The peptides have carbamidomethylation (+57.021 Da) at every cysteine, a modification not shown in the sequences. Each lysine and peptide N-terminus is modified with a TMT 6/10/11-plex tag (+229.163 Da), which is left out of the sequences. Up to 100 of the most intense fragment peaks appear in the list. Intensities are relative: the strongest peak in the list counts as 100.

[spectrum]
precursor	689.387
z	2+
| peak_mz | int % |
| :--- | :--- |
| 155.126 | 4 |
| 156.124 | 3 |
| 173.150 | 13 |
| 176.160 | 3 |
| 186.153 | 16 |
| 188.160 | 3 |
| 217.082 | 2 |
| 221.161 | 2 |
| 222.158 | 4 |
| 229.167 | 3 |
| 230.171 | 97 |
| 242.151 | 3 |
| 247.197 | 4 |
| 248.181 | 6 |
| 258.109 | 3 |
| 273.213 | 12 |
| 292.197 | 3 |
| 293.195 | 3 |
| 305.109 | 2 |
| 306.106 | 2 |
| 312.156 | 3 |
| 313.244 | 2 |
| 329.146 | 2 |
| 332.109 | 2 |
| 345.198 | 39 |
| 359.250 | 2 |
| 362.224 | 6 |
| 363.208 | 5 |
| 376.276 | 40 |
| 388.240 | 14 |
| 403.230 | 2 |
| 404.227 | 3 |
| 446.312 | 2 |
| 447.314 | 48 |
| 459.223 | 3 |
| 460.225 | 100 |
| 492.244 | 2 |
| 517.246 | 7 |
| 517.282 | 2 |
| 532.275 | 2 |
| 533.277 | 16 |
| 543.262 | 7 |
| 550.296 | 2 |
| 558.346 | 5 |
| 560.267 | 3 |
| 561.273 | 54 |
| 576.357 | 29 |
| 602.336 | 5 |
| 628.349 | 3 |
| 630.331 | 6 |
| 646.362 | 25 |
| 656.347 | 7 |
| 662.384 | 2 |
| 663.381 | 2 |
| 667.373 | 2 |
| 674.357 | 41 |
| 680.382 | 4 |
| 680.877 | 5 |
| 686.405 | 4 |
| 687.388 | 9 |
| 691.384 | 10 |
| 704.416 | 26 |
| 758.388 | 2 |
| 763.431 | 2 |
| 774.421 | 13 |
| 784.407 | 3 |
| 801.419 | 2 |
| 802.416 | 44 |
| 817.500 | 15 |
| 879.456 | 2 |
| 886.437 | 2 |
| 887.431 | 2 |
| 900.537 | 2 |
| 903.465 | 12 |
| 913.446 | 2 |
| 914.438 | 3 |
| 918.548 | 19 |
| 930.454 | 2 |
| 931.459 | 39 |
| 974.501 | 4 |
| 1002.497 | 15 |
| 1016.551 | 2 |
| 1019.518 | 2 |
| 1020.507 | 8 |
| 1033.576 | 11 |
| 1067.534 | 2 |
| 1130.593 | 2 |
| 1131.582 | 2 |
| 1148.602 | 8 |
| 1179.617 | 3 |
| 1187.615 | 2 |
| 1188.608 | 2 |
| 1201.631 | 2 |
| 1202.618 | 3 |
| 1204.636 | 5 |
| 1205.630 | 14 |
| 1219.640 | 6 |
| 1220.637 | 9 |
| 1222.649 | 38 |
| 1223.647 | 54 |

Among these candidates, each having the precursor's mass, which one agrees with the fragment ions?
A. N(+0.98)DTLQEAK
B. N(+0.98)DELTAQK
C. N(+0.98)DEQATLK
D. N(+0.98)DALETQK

A; N(+0.98)DTLQEAK.

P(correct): 99%
Annotated peaks:
217.082,internal DT
230.171,cleaved tag
242.151,internal LQ
258.109,internal QE
329.146,internal QEA
345.198,b_1
359.250,y_1-NH3
376.276,y_1
447.314,y_2
460.225,b_2
533.277,a_3
543.262,b_3-H2O
558.346,y_3-H2O
561.273,b_3
576.357,y_3
646.362,a_4
656.347,b_4-H2O
674.357,b_4
680.382,parent-H2O^2
680.877,parent-NH3^2
686.405,y_4-H2O
687.388,y_4-NH3
704.416,y_4
774.421,a_5
784.407,b_5-H2O
802.416,b_5
817.500,y_5
900.537,y_6-H2O
903.465,a_6
913.446,b_6-H2O
914.438,b_6-NH3
918.548,y_6
931.459,b_6
974.501,a_7
1002.497,b_7
1016.551,y_7-NH3
1033.576,y_7